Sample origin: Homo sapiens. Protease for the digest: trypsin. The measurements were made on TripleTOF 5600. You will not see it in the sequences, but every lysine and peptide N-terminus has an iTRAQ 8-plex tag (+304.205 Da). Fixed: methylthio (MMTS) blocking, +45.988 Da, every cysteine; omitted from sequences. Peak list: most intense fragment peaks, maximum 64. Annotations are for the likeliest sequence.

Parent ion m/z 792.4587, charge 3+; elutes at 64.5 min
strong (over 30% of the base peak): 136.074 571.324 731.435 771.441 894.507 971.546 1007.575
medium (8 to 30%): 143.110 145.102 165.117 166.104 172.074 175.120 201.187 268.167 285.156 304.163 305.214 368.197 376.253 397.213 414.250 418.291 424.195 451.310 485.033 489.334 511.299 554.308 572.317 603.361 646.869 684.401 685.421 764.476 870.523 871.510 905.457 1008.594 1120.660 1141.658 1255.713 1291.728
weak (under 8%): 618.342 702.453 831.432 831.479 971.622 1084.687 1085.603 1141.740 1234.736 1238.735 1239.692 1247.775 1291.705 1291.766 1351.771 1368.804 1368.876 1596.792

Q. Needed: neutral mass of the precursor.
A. 2374.354 Da [(m/z − 1.00728) × 3].

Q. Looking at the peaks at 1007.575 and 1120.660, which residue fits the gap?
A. gap=113.085; residue=leucine or isoleucine (L/I); residue mass=113.084

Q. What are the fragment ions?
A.
- y1 +R, 175.120
- y2 +E, 304.163
- y5 +PGL, 571.324
- y6 +I, 684.401
- y7 +S, 771.441
- y9 +TV, 971.546
- y11 +GL, 1141.658
- y12 +N, 1255.713
- y13 +L, 1368.804
- b1 +A, 376.253
- b2 +L, 489.334
- b5 +NAG, 731.435
- b6 +Y, 894.507
- b7 +I, 1007.575
- b8 +L, 1120.660
- b10 +NG, 1291.728
- y13-NH3, 1351.771
- int(IPG), 268.167
- int(LNG), 285.156
- immonium Y, 136.074
- whole tag, 305.214

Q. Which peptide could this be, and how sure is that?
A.
  ALNAGYILNGLTVSIPGLER (high)

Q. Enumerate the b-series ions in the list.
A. b1, b2, b5, b6, b7, b8 and b10.

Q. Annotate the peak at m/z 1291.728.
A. The peak at m/z 1291.728 is b10: the first 10 residues (ALNAGYILNG), charge 1+.

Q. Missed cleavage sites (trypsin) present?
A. No site was missed.

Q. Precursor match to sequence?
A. The theoretical value, m/z 792.4582, yields a relative error of +0.7 ppm.